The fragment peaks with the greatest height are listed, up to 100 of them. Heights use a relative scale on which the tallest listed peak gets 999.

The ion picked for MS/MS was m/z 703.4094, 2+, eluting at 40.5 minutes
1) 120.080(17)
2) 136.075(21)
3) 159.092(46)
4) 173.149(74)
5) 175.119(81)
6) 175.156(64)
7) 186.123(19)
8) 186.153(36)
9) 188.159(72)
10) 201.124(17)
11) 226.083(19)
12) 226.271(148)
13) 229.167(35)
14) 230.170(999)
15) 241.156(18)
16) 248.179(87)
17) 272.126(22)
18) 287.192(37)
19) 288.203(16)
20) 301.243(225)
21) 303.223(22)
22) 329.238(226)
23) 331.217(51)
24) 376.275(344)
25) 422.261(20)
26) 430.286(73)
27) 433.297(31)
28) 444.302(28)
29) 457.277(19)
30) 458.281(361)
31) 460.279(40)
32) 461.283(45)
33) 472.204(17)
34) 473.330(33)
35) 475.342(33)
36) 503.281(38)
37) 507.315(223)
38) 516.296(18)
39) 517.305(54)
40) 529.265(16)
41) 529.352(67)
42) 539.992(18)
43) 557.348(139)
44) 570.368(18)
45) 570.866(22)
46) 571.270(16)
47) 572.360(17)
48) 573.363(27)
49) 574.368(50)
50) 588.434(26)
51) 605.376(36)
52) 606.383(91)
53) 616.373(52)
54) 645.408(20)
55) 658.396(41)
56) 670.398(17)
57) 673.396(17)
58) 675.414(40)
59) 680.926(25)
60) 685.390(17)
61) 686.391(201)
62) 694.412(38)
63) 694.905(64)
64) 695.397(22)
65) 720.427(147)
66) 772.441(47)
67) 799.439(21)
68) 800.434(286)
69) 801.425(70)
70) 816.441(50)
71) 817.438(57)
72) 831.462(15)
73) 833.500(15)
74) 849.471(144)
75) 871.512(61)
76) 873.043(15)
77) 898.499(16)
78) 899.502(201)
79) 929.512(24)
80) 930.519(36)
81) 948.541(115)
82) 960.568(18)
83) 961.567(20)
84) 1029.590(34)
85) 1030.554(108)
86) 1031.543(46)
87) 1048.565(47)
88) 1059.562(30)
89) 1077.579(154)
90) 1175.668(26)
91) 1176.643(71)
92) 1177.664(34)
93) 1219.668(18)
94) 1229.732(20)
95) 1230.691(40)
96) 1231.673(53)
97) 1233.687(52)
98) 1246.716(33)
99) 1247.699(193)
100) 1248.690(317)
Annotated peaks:
y1: 376.275
y2: 507.315
y3: 606.383
y4: 720.427
y5: 849.471
y6: 948.541
y7: 1077.579
b1: 329.238
b2: 458.281
b3: 557.348
b4: 686.391
b5: 800.434
b6: 899.502
y5-H2O: 831.462
y6-H2O: 930.519
y7-H2O: 1059.562
a1: 301.243
a2: 430.286
a3: 529.352
a4: 658.396
a5: 772.441
a6: 871.512
int(EVEN): 472.204
whole tag: 230.170
Peptide call: [TMT6plex]-VEVENVMK[TMT6plex] (confidence 0.99)
Modified residues: a TMT 6/10/11-plex tag on the N-terminus and a TMT 6/10/11-plex tag on K8 | Explained intensity: 57% | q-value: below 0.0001 | Species: Homo sapiens

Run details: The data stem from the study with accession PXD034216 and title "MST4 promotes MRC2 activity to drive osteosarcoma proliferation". Sample source (organism): Homo sapiens. Recorded for this sample: strain: SaOS-2; material: osteosarcoma cells; tmt mix: MST4 overexpression and empty vector control, three replicates each. Peptides were produced with trypsin as the protease. MS2 spectra: HCD, acquired on Orbitrap Fusion.